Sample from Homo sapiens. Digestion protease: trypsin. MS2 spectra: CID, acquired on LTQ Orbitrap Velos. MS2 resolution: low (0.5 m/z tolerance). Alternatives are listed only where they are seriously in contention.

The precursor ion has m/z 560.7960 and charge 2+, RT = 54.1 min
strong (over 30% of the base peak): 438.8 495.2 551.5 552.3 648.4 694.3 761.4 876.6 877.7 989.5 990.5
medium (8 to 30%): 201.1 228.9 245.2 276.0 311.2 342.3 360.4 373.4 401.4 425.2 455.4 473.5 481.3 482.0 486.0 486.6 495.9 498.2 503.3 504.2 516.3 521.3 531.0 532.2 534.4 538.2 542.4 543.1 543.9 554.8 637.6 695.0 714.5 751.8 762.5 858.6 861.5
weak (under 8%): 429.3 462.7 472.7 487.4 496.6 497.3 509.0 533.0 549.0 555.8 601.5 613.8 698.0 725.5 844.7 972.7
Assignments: 245.2 = y2, 276.0 = b2, 342.3 = y3-H2O, 360.4 = y3, 438.8 = b7 2+, 455.4 = y4-H2O, 473.5 = y4, 503.3 = b4-NH3, 551.5 = prec-H2O 2+, 601.5 = y5, 648.4 = b5, 761.4 = b6, 762.5 = b6 M+1, 858.6 = b7-H2O, 876.6 = b7, 877.7 = b7 M+1, 972.7 = b8-NH3, 989.5 = b8, 990.5 = b8 M+1
Sequence: FKDEQIDIL
Estimated confidence: almost certain, 99%
Mods: none
Elemental formula: C51H81N11O17
Calculated mass: 1119.5812 Da
Precursor mass error: -3.3 ppm
Bonds covered: 6 of 8
Source protein: Probable ATP-dependent RNA helicase DDX27 (DDX27, Q96GQ7)
Neutral mass: 1119.577 Da
Stretches of unproven order: F1-K2, D3-E4